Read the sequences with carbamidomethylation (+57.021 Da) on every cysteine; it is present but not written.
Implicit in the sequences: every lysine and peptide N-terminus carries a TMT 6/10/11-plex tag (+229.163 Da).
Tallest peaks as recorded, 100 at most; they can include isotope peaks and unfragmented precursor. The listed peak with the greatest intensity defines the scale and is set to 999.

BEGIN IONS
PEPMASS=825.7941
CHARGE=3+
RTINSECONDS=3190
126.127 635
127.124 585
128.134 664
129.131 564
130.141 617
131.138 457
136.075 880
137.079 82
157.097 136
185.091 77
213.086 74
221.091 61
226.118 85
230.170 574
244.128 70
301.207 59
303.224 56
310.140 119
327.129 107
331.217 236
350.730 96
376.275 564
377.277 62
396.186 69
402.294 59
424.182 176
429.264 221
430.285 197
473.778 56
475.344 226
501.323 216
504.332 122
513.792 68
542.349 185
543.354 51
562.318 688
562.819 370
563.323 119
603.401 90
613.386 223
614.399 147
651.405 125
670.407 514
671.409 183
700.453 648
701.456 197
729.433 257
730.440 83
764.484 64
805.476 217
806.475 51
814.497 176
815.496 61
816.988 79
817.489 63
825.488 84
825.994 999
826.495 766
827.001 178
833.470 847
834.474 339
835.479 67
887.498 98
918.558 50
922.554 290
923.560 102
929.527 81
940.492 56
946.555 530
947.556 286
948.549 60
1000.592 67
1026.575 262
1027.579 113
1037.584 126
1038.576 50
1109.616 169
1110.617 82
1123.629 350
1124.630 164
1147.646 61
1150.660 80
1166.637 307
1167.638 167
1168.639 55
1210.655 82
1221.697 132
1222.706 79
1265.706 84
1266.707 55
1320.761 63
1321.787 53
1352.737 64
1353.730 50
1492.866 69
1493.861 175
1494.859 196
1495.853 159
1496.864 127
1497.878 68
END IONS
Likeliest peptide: AQIAGYLYGVSPPDNPQVK [almost certain, 99%]
Modified residues: only the fixed ones; Elemental formula: C108[13C]8H181N25[15N]2O32; Error: +1.2 ppm; Bonds covered: 18 of 18; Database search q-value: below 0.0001; From protein: Pre-mRNA-processing-splicing factor 8 (PRPF8, Q6P2Q9); Observed mass: 2474.360 Da
Matched peaks:
* 376.275 = y1
* 475.344 = y2
* 603.401 = y3
* 700.453 = y4
* 350.730 = y4^2
* 814.497 = y5
* 929.527 = y6
* 1026.575 = y7
* 513.792 = y7^2
* 1123.629 = y8
* 562.318 = y8^2
* 1210.655 = y9
* 301.207 = b1
* 429.264 = b2
* 542.349 = b3
* 613.386 = b4
* 670.407 = b5
* 833.470 = b6
* 946.555 = b7
* 1109.616 = b8
* 1166.637 = b9
* 1265.706 = b10
* 1352.737 = b11
* 805.476 = a6
* 918.558 = a7
* 157.097 = int(GV)
* 185.091 = int(SP)
* 213.086 = int(PD)
* 221.091 = int(GY)
* 226.118 = int(PQ)
* 244.128 = int(GVS)
* 310.140 = int(PPD)
* 327.129 = int(PDN)
* 424.182 = int(PPDN)
* 136.075 = imm. Y
* 230.170 = cleaved tag
* 126.127 = tag reporter
* 127.124 = tag reporter
* 128.134 = tag reporter
* 129.131 = tag reporter
* 130.141 = tag reporter
* 131.138 = tag reporter
* 137.079 = imm. Y isotope
* 377.277 = y1 isotope
* 543.354 = b3 isotope
* 562.819 = y8^2 isotope
* 563.323 = y8^2 2nd isotope
* 671.409 = b5 isotope
* 701.456 = y4 isotope
* 806.475 = a6 isotope
* 815.496 = y5 isotope
* 834.474 = b6 isotope
* 835.479 = b6 2nd isotope
* 947.556 = b7 isotope
* 1027.579 = y7 isotope
* 1110.617 = b8 isotope
* 1124.630 = y8 isotope
* 1167.638 = b9 isotope
* 1168.639 = b9 2nd isotope
* 1266.707 = b10 isotope
* 1353.730 = b11 isotope

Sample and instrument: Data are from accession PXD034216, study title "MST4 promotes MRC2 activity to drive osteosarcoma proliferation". Sample species: Homo sapiens. The sample: strain: SaOS-2; material: osteosarcoma cells; tmt mix: MST4 overexpression and empty vector control, three replicates each. Digestion protease: trypsin. The instrument in this experiment was Orbitrap Fusion; ions were fragmented by HCD.